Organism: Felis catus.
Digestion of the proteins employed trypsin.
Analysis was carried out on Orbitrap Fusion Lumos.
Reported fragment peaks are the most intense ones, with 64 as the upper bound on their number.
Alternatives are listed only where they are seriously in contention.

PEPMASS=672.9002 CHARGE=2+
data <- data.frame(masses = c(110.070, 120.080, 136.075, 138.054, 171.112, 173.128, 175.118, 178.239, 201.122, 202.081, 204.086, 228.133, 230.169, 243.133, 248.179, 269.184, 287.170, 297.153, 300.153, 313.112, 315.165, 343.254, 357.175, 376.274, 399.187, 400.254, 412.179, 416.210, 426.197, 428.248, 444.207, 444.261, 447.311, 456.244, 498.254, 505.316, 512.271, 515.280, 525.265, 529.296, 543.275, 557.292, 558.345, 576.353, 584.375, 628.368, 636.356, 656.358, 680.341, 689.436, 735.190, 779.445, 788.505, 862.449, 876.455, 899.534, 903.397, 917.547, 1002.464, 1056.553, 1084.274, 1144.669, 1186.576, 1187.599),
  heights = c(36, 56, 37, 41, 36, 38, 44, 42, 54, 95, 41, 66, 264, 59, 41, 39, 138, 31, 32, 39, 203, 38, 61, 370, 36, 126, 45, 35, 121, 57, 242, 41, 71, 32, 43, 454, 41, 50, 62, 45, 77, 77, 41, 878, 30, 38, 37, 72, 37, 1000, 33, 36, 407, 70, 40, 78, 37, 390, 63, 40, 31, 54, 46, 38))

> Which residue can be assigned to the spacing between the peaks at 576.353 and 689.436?
A difference of 113.083 is observed; it matches leucine or isoleucine (L/I), residue mass 113.084.

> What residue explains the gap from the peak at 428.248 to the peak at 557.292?
The separation is 129.044, consistent with glutamate (E) at residue mass 129.043.

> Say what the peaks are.
376.274: y1 +K(tmt)
505.316: y2 +E
576.353: y3 +A
689.436: y4 +L
788.505: y5 +V
917.547: y6 +E
1144.669: y9 +GGL
201.122: b2 +IS
315.165: b4 +GG
428.248: b5 +L
557.292: b6 +E
656.358: b7 +V
558.345: y3-18
899.534: y6-18
297.153: b4-18
173.128: a2
287.170: a4
400.254: a5
529.296: a6
171.112: internal GL
202.081: internal SGG
228.133: internal GGL
243.133: internal LE
300.153: internal GLE
357.175: internal GGLE
230.169: whole tag

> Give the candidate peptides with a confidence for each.
ISGGLEVLAEK(tmt) (99%)

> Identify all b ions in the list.
b2, b4, b5, b6 and b7.

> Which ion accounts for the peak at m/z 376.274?
Assignment for m/z 376.274: y1, i.e. the last residue (K), charge 1+.

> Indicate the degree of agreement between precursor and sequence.
The calculated value is m/z 672.9004, and the resulting error is -0.4 ppm.